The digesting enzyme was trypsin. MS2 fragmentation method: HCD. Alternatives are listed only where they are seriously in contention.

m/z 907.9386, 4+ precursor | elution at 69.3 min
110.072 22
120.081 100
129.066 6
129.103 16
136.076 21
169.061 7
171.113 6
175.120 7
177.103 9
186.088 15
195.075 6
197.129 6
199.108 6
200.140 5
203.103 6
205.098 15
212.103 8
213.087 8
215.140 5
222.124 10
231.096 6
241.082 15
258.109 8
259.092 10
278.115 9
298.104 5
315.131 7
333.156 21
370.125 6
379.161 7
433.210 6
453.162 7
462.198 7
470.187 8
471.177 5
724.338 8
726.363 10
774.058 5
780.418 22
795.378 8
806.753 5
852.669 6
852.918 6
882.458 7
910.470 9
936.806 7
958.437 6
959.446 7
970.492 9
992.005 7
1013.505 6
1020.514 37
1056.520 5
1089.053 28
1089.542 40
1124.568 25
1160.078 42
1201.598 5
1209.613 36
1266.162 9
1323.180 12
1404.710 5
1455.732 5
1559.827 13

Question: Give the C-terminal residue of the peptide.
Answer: That is arginine (R).

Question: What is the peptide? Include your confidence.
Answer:
1. FGQEEETYNIVAAHGYFGRLIFQYASFNNSR (99%)

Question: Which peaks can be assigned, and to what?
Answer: immonium H = 110.072; immonium F = 120.081; immonium Y = 136.076; internal VA = 171.113; y1 = 175.120; a2 = 177.103; internal GQ = 186.088; internal ET-CO = 203.103; b2 = 205.098; internal ET-H2O = 213.087; internal ET = 231.096; internal EE-H2O = 241.082; internal QE = 258.109; internal EE = 259.092; internal YN = 278.115; internal GQE = 315.131; b3 = 333.156; internal TYN = 379.161; b4 = 462.198; y6 = 724.338; y18+++ = 726.363; y7 = 795.378; y21+++ = 806.753; y23+++ = 882.458; y15++ = 910.470; y24+++ = 936.806; y8 = 958.437; y8 isotope = 959.446; y25+++ = 970.492; y16++ = 992.005; y26+++ = 1013.505; y17++ = 1020.514; y27+++ = 1056.520; y18++ = 1089.053; y19++ = 1124.568; y20++ = 1160.078; y21++ = 1209.613; y22++ = 1266.162; y23++ = 1323.180; y24++ = 1404.710

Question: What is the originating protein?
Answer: Photosystem II protein D1 (psbA, P12463), residues 239 to 269 (shared; other genes: 3).

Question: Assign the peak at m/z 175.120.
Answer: m/z 175.120 is identified as y1, representing the last residue (R), charge 1+.

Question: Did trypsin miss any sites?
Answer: 1 (after R19).

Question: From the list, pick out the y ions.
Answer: y1, y6, y7, y8, y15, y16, y17, y18, y19, y20, y21, y22, y23, y24, y25, y26 and y27.